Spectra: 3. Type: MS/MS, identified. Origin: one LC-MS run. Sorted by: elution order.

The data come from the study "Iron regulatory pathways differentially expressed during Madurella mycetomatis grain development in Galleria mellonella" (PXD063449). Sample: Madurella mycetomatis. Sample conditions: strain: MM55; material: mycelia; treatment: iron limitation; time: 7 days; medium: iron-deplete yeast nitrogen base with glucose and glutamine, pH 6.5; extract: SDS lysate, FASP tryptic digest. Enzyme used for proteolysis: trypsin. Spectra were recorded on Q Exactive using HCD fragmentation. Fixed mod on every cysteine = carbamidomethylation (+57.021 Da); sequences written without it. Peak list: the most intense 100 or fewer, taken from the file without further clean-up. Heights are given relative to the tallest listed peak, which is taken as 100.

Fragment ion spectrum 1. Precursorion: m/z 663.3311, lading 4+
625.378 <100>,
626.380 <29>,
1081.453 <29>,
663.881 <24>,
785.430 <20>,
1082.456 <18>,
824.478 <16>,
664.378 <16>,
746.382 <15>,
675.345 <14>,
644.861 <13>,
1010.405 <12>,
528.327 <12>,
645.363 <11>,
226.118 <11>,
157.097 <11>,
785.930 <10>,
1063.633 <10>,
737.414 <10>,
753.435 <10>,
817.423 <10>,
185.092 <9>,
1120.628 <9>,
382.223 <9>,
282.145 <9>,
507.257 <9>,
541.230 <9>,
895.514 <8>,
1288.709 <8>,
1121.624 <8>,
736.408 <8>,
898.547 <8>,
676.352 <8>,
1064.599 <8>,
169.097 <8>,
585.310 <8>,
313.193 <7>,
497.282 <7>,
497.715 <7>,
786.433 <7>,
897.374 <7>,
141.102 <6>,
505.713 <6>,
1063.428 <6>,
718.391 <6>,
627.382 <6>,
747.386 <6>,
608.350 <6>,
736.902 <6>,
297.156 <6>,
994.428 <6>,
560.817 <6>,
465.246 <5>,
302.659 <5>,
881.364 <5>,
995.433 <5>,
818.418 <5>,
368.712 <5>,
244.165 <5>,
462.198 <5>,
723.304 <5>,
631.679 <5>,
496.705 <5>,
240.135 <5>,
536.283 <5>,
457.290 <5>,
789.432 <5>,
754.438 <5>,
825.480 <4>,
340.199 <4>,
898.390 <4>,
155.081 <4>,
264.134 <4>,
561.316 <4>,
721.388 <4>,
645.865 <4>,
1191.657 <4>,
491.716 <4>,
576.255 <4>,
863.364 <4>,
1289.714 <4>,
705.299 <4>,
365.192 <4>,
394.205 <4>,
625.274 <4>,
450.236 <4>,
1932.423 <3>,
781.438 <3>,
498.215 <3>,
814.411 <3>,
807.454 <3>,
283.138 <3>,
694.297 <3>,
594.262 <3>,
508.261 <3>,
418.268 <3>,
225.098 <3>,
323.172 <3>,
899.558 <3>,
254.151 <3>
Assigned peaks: 244.165 -> y2, 457.290 -> y4, 528.327 -> y5, 625.378 -> y6, 313.193 -> y6²⁺, 753.435 -> y7, 824.478 -> y8, 895.514 -> y9, 1120.628 -> y12, 560.817 -> y12²⁺, 1191.657 -> y13, 1288.709 -> y14, 644.861 -> y14²⁺, 785.430 -> y17²⁺, 185.092 -> b2, 594.262 -> b6, 723.304 -> b7, 881.364 -> b9, 1010.405 -> b10, 505.713 -> b10²⁺, 1081.453 -> b11, 541.230 -> b11²⁺, 608.350 -> y6-NH3, 736.408 -> y7-NH3, 368.712 -> y7-NH3²⁺, 807.454 -> y8-NH3, 576.255 -> b6-H2O, 705.299 -> b7-H2O, 863.364 -> b9-H2O, 496.705 -> b10-H2O²⁺, 157.097 -> a2, 141.102 -> internal AP-CO, 155.081 -> internal PG, 169.097 -> internal AP, 225.098 -> internal SH, 226.118 -> internal QP, 240.135 -> internal PAA, 264.134 -> internal PPS-H2O, 282.145 -> internal PPS, 283.138 -> internal PGQ, 297.156 -> internal AQP, 323.172 -> internal PAGP, 382.223 -> internal PAGR, 394.205 -> internal PAGPA, 450.236 -> internal PPSPA, 465.246 -> internal PAGPAA, 507.257 -> internal PPSPAG, 536.283 -> internal PAAAQP, 508.261 -> internal PPSPAG isotope, 561.316 -> y12²⁺ isotope, 626.380 -> y6 isotope, 627.382 -> y6 2nd isotope, 645.363 -> y14²⁺ isotope, 645.865 -> y14²⁺ 2nd isotope, 754.438 -> y7 isotope, 785.930 -> y17²⁺ isotope, 786.433 -> y17²⁺ 2nd isotope, 825.480 -> y8 isotope, 1082.456 -> b11 isotope, 1121.624 -> y12 isotope, 1289.714 -> y14 isotope
Best candidate: SPGQSHEGTEAPPSPAGPAAAQPAGRPK [near certain]
Molecular formula: C112H176N36O39
Bond coverage: 16 of 27
Organism: Madurella mycetomatis

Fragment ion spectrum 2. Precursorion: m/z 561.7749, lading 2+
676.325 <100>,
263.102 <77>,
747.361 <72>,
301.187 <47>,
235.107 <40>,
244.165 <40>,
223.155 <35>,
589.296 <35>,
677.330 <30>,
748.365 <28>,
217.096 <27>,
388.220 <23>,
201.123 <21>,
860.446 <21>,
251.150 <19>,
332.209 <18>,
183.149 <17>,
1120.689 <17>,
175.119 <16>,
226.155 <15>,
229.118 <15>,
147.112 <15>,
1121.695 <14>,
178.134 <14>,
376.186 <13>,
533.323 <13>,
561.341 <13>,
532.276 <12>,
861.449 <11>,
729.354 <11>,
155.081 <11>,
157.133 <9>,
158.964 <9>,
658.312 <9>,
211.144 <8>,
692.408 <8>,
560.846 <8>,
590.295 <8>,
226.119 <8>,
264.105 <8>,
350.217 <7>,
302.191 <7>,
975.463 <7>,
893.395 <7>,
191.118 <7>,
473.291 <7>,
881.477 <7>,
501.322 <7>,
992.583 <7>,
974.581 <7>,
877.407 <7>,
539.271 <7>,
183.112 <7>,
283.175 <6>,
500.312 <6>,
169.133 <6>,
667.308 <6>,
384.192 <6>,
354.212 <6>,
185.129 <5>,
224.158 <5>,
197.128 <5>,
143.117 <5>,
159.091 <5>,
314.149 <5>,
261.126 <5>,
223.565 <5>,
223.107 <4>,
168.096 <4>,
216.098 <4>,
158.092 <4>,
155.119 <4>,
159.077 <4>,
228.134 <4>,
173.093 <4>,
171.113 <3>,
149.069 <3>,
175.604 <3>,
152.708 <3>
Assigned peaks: 147.112 -> y1, 244.165 -> y2, 301.187 -> y3, 388.220 -> y4, 532.276 -> y6, 589.296 -> y7, 676.325 -> y8, 747.361 -> y9, 860.446 -> y10, 975.463 -> y11, 263.102 -> b2, 376.186 -> b3, 226.155 -> y2-H2O, 283.175 -> y3-H2O, 658.312 -> y8-H2O, 729.354 -> y9-H2O, 235.107 -> a2, 155.081 -> internal GP, 157.133 -> internal LA-CO, 159.077 -> internal AS, 185.129 -> internal LA, 201.123 -> internal DL-CO, 216.098 -> internal ASG, 229.118 -> internal DL, 264.105 -> b2 isotope, 302.191 -> y3 isotope, 590.295 -> y7 isotope, 677.330 -> y8 isotope, 748.365 -> y9 isotope, 861.449 -> y10 isotope
Best candidate: FDLASGGSSGPK [near certain]
Molecular formula: C48H75N13O18
Bond coverage: 10 of 11
Organism: Madurella mycetomatis

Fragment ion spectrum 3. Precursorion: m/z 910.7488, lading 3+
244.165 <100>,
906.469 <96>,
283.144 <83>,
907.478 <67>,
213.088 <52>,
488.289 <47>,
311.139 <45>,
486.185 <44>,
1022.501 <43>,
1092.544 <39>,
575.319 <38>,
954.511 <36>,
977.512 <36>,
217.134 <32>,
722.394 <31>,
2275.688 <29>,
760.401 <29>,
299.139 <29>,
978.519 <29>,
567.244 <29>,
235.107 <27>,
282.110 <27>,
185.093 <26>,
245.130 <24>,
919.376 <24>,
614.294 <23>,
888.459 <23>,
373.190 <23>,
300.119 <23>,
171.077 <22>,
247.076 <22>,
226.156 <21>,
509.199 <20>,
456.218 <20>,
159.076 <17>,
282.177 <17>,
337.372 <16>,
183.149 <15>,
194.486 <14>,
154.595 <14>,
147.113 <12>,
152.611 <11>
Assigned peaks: 147.113 -> y1, 244.165 -> y2, 488.289 -> y4, 575.319 -> y5, 722.394 -> y6, 906.469 -> y8, 977.512 -> y9, 1092.544 -> y10, 1022.501 -> b9, 226.156 -> y2-H2O, 888.459 -> y8-H2O, 373.190 -> b3-H2O, 235.107 -> a2, 159.076 -> internal SA, 185.093 -> internal PS, 213.088 -> internal PD, 217.134 -> internal PF-CO, 245.130 -> internal PF, 247.076 -> internal DM, 282.110 -> internal PDS-H2O, 300.119 -> internal PDS, 486.185 -> internal PDSAD, 907.478 -> y8 isotope, 978.519 -> y9 isotope
Best candidate: DFKPFQTSAPDSADMDAPSFSPFPK [very likely]
Molecular formula: C124H176N28O40S
Bond coverage: 9 of 24
Organism: Madurella mycetomatis